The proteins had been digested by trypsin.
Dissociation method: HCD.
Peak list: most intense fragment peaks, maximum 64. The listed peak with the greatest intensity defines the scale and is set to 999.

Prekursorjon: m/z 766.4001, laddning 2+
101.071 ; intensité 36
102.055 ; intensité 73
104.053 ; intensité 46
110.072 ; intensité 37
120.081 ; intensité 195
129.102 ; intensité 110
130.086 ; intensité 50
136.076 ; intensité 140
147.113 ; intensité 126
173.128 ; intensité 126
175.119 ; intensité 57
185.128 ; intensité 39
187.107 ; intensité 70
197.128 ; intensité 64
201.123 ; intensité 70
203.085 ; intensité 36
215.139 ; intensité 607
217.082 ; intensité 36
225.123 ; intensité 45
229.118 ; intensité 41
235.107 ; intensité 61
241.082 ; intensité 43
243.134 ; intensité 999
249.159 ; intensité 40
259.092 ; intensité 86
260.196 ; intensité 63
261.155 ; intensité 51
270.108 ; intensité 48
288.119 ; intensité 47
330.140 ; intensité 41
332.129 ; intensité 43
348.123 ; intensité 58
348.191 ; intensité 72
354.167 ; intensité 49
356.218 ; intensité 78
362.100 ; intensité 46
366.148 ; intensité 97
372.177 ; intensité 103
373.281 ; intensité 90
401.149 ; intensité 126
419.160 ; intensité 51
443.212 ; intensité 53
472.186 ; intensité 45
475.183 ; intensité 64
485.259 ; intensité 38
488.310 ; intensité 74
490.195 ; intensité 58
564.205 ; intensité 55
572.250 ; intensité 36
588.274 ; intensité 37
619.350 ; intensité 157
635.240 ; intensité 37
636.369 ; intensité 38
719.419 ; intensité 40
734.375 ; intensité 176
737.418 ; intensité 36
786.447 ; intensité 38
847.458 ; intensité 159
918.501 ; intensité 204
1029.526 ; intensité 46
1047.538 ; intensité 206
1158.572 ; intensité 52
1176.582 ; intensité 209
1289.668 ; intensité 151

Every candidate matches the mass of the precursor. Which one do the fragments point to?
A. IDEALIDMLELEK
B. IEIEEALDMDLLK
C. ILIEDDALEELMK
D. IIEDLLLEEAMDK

Choice B, IEIEEALDMDLLK. A count of matched b and y ions gives 2 for A, 14 for B, 1 for C and 3 for D.

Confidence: firm, 99%
Interpreted peaks:
  102.055 E immonium
  104.053 M immonium
  129.102 y_1-H2O
  130.086 y_1-NH3
  147.113 y_1
  185.128 internal AL
  201.123 internal LD-CO
  215.139 a_2
  225.123 b_2-H2O
  229.118 internal LD
  241.082 internal EE-H2O
  243.134 b_2
  259.092 internal EE
  260.196 y_2
  354.167 internal EIE-H2O
  356.218 b_3
  362.100 internal DMD
  372.177 internal EIE
  373.281 y_3
  443.212 internal IEEA
  475.183 internal LDMD
  485.259 b_4
  488.310 y_4
  619.350 y_5
  734.375 y_6
  847.458 y_7
  918.501 y_8
  1029.526 y_9-H2O
  1047.538 y_9
  1158.572 y_10-H2O
  1176.582 y_10
  1289.668 y_11